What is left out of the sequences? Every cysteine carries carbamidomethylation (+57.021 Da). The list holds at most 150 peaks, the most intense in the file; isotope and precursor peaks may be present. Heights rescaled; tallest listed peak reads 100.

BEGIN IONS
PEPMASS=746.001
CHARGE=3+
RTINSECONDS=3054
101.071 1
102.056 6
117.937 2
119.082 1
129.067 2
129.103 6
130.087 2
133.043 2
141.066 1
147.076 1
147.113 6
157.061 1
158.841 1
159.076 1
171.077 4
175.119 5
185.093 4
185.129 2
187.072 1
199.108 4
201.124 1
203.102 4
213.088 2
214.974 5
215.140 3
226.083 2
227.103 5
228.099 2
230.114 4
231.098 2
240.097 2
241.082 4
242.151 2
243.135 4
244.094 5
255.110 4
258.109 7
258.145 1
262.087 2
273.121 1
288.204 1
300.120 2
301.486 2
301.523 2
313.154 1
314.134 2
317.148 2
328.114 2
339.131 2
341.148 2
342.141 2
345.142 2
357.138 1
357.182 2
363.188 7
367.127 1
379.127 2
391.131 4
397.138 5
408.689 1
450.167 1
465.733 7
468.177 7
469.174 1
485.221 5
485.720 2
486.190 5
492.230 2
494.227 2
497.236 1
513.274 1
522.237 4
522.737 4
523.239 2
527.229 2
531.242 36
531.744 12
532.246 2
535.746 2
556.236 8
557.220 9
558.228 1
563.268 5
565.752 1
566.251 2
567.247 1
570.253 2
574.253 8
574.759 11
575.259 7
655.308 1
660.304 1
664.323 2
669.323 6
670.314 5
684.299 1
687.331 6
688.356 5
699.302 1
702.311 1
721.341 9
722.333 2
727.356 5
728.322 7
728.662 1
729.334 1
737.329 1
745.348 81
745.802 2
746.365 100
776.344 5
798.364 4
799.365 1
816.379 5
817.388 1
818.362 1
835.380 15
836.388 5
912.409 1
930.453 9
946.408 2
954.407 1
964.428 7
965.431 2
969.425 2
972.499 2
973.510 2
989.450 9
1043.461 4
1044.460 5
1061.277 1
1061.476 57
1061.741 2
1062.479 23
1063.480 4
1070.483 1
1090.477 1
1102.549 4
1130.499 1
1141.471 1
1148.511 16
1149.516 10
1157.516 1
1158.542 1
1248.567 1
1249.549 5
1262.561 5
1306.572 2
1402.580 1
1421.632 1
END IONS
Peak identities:
y1 +K	147.113
y3 +SE	363.188
y4 +E	492.230
y5 +A	563.268
y6 +T	664.323
y7 +G	721.341
y8 +N	835.380
y9 +E	964.428
y10 +P	1061.476
y10++	531.242
y11 +S	1148.511
y11++	574.759
y12 +T	1249.549
y13 +G	1306.572
y20+++	660.304
b2 +QE	258.109
b3 +S	345.142
b6 +SAA	574.253
b7 +L	687.331
b8 +E	816.379
y1-H2O	129.103
y1-NH3	130.087
y2-H2O	258.145
y8-NH3	818.362
y9-H2O	946.408
y10-H2O	1043.461
y10-NH3	1044.460
y10-H2O++	522.237
y11-H2O	1130.499
y11-H2O++	565.752
y11-NH3++	566.251
y14-NH3++	702.311
b2-H2O	240.097
b2-NH3	241.082
b3-NH3	328.114
b5-NH3	486.190
b6-H2O	556.236
b6-NH3	557.220
b7-H2O	669.323
b7-NH3	670.314
b8-H2O	798.364
b9-H2O	912.409
b10-H2O	969.425
b11-H2O	1070.483
b12-H2O	1157.516
a1	101.071
a2	230.114
a3	317.148
internal SA-H2O	141.066
internal SA	159.076
internal SP	185.093
internal AL	185.129
internal PE-CO	199.108
internal LE-CO	215.140
internal EN-H2O	226.083
internal PE	227.103
internal LE	243.135
internal EN	244.094
internal NGT-H2O	255.110
internal NGT	273.121
internal SPE	314.134
internal PEN	341.148
internal PENGTA	570.253
E immonium	102.056
y10-H2O++ 13C	522.737
y10-H2O++ 13C2	523.239
y10++ 13C	531.744
y10++ 13C2	532.246
b6-NH3 13C	558.228
y11++ 13C	575.259
b8-H2O 13C	799.365
b8 13C	817.388
y8 13C	836.388
y9 13C	965.431
y10 13C	1062.479
y10 13C2	1063.480
y11 13C	1149.516
Call: QESSAALENGTSPENGTAESEK
Certainty: 0.99
Lower-ranked matches: none
Molecular formula: C88H142N26O42
Calculated monoisotopic mass: 2234.9775 Da
Bonds covered: 17 of 21
Measured neutral mass: 2234.981 Da

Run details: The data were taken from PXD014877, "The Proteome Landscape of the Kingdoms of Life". Conditions of this sample: organism: Gallus gallus; fraction: high-pH fraction 7. Digested with trypsin. The peptide ions were fragmented by HCD; the mass spectrometer was Q Exactive.